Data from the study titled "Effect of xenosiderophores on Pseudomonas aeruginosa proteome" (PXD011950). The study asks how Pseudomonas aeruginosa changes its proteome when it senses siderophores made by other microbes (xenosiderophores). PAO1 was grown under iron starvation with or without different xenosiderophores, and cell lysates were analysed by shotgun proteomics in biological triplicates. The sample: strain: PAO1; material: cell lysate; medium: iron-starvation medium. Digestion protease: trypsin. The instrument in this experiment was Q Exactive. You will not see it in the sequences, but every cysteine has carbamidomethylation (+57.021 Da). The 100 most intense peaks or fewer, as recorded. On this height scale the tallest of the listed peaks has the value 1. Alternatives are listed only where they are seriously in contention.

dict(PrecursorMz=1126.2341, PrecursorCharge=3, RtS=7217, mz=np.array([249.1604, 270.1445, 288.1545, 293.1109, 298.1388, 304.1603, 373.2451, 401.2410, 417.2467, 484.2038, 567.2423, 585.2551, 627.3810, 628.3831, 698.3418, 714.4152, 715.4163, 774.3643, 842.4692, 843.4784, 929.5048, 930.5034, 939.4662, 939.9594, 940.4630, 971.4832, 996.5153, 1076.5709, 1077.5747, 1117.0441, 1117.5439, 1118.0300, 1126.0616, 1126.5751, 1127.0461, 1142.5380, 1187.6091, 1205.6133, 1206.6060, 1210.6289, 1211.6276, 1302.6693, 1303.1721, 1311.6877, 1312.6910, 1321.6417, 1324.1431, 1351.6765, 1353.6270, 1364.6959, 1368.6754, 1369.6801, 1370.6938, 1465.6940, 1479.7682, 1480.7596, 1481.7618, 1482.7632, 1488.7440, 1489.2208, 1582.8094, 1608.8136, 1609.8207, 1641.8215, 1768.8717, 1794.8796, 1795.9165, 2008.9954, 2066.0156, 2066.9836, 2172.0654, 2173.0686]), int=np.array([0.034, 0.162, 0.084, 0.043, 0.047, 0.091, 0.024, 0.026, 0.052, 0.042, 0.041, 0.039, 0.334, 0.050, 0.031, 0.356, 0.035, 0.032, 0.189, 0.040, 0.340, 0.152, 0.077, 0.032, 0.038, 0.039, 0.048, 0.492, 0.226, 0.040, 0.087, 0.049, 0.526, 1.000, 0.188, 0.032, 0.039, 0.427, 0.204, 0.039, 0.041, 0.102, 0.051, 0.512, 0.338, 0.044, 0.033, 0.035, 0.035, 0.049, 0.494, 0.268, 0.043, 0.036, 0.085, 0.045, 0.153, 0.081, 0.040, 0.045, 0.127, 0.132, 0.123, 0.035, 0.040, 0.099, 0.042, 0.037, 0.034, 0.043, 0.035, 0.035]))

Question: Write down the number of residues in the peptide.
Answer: A total of 30 residues.

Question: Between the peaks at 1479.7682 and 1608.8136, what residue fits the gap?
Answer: The spacing of 129.0454 matches glutamate (E), whose residue mass is 129.0426.

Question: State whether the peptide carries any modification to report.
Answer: No modifications to list.

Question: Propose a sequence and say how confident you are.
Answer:
- TSVIEDQPLRATPAEGETLYEFSQSPLLER (99%)

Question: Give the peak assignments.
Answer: 270.1445 b3-H2O+, 288.1545 b3+, 293.1109 int. YE, 298.1388 int. PAE, 304.1603 y2+, 373.2451 a4+, 401.2410 b4+, 417.2467 y3+, 484.2038 int. PAEGE, 627.3810 y5+, 628.3831 y5+ 13C, 714.4152 y6+, 715.4163 y6+ 13C, 842.4692 y7+, 843.4784 y7+ 13C, 929.5048 y8+, 930.5034 y8+ 13C, 939.4662 b18-H2O++, 939.9594 b18-H2O++ 13C, 940.4630 b18-H2O++ 13C2, 1076.5709 y9+, 1077.5747 y9+ 13C, 1142.5380 b21-NH3++, 1187.6091 y10-H2O+, 1205.6133 y10+, 1210.6289 b11+, 1211.6276 b11+ 13C, 1302.6693 y23++, 1303.1721 y23++ 13C, 1311.6877 b12+, 1312.6910 b12+ 13C, 1368.6754 y11+, 1369.6801 y11+ 13C, 1370.6938 y11+ 13C2, 1479.7682 b14+, 1480.7596 b14+ 13C, 1481.7618 y12+, 1482.7632 y12+ 13C, 1488.7440 y26++, 1582.8094 y13+, 1608.8136 b15+, 1609.8207 b15+ 13C, 1768.8717 y15+, 1794.8796 b17+, 2008.9954 b19+, 2066.0156 y18+, 2172.0654 b20+, 2173.0686 b20+ 13C